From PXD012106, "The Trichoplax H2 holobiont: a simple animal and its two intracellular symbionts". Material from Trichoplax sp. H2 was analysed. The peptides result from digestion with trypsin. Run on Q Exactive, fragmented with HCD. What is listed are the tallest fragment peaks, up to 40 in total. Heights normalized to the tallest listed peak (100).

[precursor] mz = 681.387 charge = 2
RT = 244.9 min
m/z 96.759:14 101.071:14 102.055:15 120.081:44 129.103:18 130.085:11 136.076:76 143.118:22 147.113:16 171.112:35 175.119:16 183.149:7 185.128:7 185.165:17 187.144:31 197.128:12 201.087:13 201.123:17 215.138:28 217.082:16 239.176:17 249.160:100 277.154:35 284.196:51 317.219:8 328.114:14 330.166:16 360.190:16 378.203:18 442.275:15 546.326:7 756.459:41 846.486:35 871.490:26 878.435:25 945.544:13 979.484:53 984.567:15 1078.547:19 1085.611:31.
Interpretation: YITLDPLAGAVTK (prob. 0.99)
Modified residues: none
Molecular formula: C63H104N14O19
Intensity explained: 43%
Bonds covered: 6 of 12
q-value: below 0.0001
Protein match: WH2 domain-containing protein (TRIADDRAFT_26139, B3RZ44)
Neutral mass: 1360.759 Da
Stretches of unproven order: Y1-I2, P6-L7, A8-T12
Explained peaks: y1-H2O = 129.103, y1-NH3 = 130.085, imm(Y) = 136.076, y1 = 147.113, a2 = 249.160, b2 = 277.154, internal-TLD = 330.166, b3-H2O = 360.190, b3 = 378.203, y6 = 546.326, y8 = 756.459, y9 = 871.490, y10 = 984.567, y11 = 1085.611